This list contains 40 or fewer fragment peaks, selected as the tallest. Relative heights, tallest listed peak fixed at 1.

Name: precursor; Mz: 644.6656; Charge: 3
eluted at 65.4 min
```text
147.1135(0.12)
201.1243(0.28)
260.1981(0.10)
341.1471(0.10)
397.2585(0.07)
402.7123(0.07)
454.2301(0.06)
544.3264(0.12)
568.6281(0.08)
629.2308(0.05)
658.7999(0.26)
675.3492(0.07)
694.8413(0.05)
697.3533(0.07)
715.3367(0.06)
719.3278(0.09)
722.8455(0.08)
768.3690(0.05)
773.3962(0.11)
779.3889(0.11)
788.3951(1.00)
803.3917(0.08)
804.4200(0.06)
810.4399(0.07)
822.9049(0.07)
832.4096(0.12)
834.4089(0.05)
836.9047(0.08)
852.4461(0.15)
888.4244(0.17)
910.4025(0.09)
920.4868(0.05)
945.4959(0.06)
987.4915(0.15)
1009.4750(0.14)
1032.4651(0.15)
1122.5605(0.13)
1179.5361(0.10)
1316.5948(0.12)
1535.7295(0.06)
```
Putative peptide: unknown
Neutral mass: 1930.975 Da

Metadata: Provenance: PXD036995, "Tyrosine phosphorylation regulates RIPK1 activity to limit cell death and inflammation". The biological source of the sample is Homo sapiens. Recorded for this sample: strain: HEK293T; material: cells; genotype: overexpression of Flag-tagged human RIPK1; treatment: anti-Flag pull-down of Flag-RIPK1; extract: anti-Flag immunoprecipitate, in-gel tryptic digest. Digestion was done with trypsin. Mass spectrometer Orbitrap Fusion, fragmentation HCD.